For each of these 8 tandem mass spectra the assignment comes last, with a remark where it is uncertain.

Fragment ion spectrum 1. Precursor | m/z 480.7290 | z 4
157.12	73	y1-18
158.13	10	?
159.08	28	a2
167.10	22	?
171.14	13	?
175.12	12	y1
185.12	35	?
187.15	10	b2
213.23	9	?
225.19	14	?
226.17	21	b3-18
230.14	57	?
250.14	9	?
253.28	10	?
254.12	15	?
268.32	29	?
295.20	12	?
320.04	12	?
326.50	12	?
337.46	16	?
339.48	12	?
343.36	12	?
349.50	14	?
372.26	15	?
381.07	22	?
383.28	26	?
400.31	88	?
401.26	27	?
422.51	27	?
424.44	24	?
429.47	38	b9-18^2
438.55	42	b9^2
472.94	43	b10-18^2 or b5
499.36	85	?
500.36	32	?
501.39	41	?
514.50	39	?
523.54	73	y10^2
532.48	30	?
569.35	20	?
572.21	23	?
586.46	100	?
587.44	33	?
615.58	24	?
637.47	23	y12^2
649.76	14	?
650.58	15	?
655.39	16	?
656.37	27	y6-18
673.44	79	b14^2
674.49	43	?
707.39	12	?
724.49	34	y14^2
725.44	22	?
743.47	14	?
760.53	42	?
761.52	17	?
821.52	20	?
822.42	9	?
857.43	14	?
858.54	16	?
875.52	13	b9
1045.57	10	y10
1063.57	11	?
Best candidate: SVGDNSSDLSNVAVIDGN[+0.9840]R
How sure: tentative, 45%
Alternatives: SVGDNSSDLSN[+0.9840]VAVIDGNR (doubtful, 20%)
These differ only in where the modification sits.

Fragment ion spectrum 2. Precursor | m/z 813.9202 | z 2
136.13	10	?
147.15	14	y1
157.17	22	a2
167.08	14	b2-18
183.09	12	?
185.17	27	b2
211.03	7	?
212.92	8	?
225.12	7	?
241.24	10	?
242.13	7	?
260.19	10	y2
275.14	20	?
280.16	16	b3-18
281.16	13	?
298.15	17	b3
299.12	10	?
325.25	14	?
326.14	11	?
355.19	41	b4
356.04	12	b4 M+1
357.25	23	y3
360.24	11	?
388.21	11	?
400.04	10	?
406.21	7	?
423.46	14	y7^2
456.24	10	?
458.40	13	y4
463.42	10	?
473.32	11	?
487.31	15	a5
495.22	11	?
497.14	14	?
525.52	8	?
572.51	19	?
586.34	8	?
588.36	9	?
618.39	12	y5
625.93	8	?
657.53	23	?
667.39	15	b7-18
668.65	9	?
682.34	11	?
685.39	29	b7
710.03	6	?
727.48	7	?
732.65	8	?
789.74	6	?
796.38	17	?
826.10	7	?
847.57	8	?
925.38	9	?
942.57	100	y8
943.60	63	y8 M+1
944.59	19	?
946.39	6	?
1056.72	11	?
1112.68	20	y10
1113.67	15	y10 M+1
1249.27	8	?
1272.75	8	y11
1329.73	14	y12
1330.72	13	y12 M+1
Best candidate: PSLGC[+57.0215]GLPLNC[+57.0215]TPIK
How sure: confident, 99%

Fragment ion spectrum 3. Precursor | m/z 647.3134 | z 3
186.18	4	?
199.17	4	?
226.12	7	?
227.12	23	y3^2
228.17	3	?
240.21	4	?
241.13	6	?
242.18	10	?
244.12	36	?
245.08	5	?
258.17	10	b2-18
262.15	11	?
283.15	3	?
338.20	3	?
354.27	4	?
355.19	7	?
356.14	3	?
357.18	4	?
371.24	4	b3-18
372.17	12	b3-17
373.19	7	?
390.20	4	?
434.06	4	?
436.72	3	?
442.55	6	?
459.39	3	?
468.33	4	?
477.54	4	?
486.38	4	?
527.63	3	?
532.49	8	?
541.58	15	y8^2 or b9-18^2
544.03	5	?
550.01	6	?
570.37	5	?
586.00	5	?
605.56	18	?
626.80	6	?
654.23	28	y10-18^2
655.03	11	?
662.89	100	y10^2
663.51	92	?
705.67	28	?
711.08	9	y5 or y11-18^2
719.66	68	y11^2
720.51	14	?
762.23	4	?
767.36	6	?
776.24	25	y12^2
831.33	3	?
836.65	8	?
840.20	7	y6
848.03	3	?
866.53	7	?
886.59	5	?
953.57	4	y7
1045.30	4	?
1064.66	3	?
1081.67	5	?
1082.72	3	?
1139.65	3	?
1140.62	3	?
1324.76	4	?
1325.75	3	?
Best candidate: QFLLLENEIQ[+0.9840]EEYDR
How sure: fairly confident, 90%

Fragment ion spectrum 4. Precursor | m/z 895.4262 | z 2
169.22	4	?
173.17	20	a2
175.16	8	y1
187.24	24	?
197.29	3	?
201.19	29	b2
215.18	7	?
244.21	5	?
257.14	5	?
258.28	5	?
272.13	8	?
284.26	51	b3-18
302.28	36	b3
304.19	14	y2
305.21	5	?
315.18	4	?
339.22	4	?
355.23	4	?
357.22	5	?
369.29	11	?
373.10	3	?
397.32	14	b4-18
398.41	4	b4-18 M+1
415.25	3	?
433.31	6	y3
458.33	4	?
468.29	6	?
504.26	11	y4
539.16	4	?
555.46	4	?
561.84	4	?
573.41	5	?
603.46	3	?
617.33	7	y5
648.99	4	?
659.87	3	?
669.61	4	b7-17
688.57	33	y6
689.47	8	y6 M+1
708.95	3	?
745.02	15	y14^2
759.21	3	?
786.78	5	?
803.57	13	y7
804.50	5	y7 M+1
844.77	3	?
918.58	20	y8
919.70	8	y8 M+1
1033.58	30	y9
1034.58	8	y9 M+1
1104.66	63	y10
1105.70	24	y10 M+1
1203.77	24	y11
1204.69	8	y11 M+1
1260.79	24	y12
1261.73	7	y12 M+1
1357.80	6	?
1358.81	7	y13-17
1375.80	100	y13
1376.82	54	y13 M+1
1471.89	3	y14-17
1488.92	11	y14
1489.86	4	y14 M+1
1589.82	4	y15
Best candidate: SLTIN[+0.9840]GVADDDALAEER
How sure: fairly confident, 90%

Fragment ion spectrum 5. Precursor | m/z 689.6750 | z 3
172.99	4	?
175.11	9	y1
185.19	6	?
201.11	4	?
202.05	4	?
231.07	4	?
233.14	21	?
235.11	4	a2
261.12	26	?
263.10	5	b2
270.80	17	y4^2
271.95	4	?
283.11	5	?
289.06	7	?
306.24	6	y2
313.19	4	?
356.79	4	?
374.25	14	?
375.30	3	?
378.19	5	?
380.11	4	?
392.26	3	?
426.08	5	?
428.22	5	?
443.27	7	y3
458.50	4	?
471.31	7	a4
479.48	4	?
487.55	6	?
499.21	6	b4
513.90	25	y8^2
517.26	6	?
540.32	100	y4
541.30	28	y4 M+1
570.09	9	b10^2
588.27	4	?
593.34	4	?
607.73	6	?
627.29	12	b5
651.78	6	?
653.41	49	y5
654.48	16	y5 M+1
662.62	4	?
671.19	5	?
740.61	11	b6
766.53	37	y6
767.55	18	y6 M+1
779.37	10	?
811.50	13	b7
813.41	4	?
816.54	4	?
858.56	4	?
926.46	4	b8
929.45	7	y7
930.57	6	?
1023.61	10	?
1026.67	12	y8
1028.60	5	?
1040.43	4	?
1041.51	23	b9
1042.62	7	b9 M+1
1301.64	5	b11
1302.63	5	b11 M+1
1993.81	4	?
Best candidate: FDVHQLAN[+0.9840]DPYLLPHMR
How sure: confident, 98%

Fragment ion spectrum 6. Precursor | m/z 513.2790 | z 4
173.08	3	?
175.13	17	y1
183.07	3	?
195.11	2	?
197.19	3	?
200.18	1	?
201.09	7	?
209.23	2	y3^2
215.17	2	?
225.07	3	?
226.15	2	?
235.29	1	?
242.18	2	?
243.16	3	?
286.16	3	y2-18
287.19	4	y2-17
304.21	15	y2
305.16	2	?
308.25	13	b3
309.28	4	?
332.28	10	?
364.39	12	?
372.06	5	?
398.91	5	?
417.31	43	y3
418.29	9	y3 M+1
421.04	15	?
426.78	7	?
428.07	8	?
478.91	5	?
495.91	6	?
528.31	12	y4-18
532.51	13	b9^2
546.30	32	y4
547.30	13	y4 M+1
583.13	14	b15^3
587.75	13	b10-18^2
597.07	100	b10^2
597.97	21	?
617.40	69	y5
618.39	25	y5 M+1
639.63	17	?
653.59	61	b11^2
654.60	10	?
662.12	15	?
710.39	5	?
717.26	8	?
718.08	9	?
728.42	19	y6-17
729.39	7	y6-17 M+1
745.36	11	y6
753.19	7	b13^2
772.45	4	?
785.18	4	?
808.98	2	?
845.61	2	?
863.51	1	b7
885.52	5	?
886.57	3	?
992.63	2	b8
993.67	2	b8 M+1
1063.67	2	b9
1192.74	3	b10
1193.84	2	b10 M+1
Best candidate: LGHLKK[+57.0215]EEAEIQAELER
How sure: doubtful, 35%
Alternatives: LGHLK[+57.0215]KEEAEIQAELER (doubtful, 30%); LGHLKKE[+57.0215]EAEIQAELER (doubtful, 5%)
These differ only in where the modification sits.

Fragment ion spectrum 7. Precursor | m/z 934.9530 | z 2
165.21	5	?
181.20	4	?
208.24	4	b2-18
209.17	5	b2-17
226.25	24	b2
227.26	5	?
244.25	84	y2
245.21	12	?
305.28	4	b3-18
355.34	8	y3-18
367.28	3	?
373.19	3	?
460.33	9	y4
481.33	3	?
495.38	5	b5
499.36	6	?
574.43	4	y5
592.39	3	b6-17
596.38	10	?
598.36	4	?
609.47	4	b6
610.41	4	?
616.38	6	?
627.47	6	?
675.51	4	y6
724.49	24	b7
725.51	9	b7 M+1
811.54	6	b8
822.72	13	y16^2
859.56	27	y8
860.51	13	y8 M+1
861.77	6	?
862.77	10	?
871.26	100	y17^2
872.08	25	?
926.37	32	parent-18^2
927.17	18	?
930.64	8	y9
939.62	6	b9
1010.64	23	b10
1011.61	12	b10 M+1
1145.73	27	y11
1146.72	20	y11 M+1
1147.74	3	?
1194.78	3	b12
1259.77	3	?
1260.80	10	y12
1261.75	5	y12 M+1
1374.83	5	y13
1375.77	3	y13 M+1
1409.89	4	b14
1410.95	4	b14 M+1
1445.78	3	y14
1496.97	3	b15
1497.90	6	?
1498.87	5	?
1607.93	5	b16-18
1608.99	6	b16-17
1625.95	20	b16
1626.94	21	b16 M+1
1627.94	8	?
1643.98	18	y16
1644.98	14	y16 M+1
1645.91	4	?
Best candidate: KPPTANN[+0.9840]SQAPSTNSEPK
How sure: leaning, 80%
Alternatives: KPPTAN[+0.9840]NSQAPSTNSEPK (doubtful, 15%)
These differ only in where the modification sits.

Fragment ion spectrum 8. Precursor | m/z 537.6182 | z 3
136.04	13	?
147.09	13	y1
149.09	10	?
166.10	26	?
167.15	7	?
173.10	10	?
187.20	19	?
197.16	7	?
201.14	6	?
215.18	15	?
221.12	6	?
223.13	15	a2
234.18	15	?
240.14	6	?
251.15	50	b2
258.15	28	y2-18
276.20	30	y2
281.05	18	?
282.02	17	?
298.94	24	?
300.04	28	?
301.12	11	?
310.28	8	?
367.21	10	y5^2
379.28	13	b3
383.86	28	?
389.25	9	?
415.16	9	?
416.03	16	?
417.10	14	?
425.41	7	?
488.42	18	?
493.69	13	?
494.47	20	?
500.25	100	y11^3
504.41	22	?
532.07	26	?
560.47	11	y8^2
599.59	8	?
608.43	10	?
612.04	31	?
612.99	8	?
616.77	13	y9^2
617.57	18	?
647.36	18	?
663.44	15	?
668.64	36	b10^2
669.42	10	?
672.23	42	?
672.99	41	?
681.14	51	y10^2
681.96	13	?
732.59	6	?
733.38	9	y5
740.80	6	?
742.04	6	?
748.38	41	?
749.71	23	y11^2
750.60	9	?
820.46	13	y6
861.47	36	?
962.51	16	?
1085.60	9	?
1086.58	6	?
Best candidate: IHQLNK[+57.0215]SWRDEK
How sure: tentative, 60%

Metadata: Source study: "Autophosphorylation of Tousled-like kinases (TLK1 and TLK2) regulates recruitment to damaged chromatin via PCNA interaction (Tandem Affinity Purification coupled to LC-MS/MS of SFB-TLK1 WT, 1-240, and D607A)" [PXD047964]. This sample is of Homo sapiens origin. The sample was digested using trypsin. The experiment used Orbitrap Fusion Lumos as its mass spectrometer. Fragments were measured at unit resolution, so match them within 0.5 m/z.